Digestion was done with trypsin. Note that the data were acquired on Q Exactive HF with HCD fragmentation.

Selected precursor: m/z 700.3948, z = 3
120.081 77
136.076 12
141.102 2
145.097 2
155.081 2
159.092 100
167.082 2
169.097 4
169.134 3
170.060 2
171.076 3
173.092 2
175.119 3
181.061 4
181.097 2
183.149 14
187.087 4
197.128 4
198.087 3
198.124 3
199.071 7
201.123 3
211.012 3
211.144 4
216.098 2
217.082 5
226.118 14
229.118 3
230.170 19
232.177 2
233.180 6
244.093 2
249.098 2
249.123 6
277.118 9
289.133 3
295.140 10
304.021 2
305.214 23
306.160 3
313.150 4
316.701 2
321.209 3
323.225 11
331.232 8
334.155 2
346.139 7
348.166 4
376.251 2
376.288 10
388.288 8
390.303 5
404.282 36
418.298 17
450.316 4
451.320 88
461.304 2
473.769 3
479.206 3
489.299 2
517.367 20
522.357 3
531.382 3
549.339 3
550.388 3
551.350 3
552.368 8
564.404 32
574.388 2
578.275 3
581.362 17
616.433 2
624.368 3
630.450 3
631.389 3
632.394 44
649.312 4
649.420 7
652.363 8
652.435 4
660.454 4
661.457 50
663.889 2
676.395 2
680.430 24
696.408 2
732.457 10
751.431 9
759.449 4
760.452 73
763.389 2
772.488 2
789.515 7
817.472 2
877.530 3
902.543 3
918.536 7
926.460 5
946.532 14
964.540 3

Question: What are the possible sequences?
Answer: {"(tmtpro)-VLDQWFESEPLK(tmtpro)": 0.99}

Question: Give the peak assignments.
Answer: y1+ +K(tmtpro) = 451.320, y2+ +L = 564.404, y3+ +P = 661.457, y3++ = 331.232, y5+ +SE = 877.530, b1+ +(tmtpro)-V = 404.282, b2+ +L = 517.367, b3+ +D = 632.394, b4+ +Q = 760.452, b5+ +W = 946.532, y4-H2O+ = 772.488, a1+ = 376.288, a4+ = 732.457, a5+ = 918.536, PL-CO internal = 183.149, ES-H2O internal = 199.071, LD-CO internal = 201.123, PL internal = 211.144, DQ-CO internal = 216.098, ES internal = 217.082, LD internal = 229.118, DQ internal = 244.093, FE-CO internal = 249.123, FE internal = 277.118, WF-CO internal = 306.160, WF internal = 334.155, immonium F = 120.081, immonium W = 159.092, whole tag = 305.214

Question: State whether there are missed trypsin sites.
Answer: None present.

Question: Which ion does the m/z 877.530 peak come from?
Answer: The ion y5+ gives the peak at m/z 877.530; it corresponds to the last 5 residues (SEPLK), charge 1+.